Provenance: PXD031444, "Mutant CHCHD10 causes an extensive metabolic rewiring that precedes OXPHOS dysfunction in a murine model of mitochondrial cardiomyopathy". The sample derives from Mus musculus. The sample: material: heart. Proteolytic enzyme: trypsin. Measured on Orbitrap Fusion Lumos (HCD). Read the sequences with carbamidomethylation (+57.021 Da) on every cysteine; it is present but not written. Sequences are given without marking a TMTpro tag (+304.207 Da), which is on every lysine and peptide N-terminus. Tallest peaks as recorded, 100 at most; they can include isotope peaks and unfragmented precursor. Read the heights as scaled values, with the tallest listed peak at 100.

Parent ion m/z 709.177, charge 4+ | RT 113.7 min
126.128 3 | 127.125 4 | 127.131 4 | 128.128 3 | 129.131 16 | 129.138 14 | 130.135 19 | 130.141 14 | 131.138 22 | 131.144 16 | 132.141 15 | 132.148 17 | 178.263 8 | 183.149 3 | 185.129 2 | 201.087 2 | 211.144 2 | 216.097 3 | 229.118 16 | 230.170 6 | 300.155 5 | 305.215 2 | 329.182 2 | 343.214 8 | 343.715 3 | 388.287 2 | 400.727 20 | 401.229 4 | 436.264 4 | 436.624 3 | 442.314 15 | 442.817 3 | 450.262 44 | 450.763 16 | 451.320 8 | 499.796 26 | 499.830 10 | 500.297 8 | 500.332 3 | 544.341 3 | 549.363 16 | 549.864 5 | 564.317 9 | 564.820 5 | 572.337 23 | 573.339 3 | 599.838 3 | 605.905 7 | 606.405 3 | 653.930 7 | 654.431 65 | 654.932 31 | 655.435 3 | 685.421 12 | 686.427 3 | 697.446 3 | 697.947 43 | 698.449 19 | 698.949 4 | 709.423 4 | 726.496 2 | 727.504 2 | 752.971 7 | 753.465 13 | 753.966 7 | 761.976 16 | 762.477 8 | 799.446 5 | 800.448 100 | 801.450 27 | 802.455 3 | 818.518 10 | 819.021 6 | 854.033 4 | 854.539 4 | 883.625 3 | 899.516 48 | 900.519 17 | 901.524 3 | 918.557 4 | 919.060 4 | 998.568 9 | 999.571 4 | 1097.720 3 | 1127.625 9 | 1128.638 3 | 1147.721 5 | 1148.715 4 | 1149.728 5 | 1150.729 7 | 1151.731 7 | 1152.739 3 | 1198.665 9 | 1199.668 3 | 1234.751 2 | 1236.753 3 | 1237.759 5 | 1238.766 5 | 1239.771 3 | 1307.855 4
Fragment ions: y1 = 451.320 | y2 = 883.625 | y2 2+ = 442.314 | y3 2+ = 499.830 | y4 = 1097.720 | y4 2+ = 549.363 | y5 2+ = 605.905 | y6 = 1307.855 | y6 2+ = 654.431 | y6 3+ = 436.624 | y7 2+ = 697.947 | y8 2+ = 761.976 | y9 2+ = 818.518 | y10 2+ = 854.033 | y11 2+ = 918.557 | b3 = 572.337 | b4 = 685.421 | b5 = 800.448 | b6 = 899.516 | b8 = 1127.625 | b9 = 1198.665 | y8-H2O 2+ = 752.971 | y8-NH3 2+ = 753.465 | a3 = 544.341 | int. PL-CO = 183.149 | int. AL = 185.129 | int. EA = 201.087 | int. PL = 211.144 | int. QS = 216.097 | int. LD = 229.118 | int. VEA = 300.155 | int. LQS = 329.182 | tag ion = 305.215 | reporter = 126.128 | reporter = 127.125 | reporter = 127.131 | reporter = 128.128 | reporter = 129.131 | reporter = 129.138 | reporter = 130.135 | reporter = 130.141 | reporter = 131.138 | reporter = 131.144 | reporter = 132.141 | reporter = 132.148 | y2 2+ M+1 = 442.817 | y3 2+ M+1 = 500.332 | y4 2+ M+1 = 549.864 | b3 M+1 = 573.339 | y5 2+ M+1 = 606.405 | y6 2+ M+1 = 654.932 | y6 2+ M+2 = 655.435 | b4 M+1 = 686.427 | y7 2+ M+1 = 698.449 | y7 2+ M+2 = 698.949 | y8-NH3 2+ M+1 = 753.966 | y8 2+ M+1 = 762.477 | b5 M+1 = 801.450 | b5 M+2 = 802.455 | y9 2+ M+1 = 819.021 | y10 2+ M+1 = 854.539 | b6 M+1 = 900.519 | b6 M+2 = 901.524 | y11 2+ M+1 = 919.060 | b8 M+1 = 1128.638 | b9 M+1 = 1199.668
Best hit: D(-18.01)GLLDVVEALQSPLVDKK
Reliability: high, 85%
Calculated monoisotopic mass: 2832.6782 Da; Share of listed intensity explained: 76%; Bond coverage: 15 of 17; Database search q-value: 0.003; Organism: Mus musculus; Observed mass: 2832.679 Da; Residues the ladder does not order: D1-L3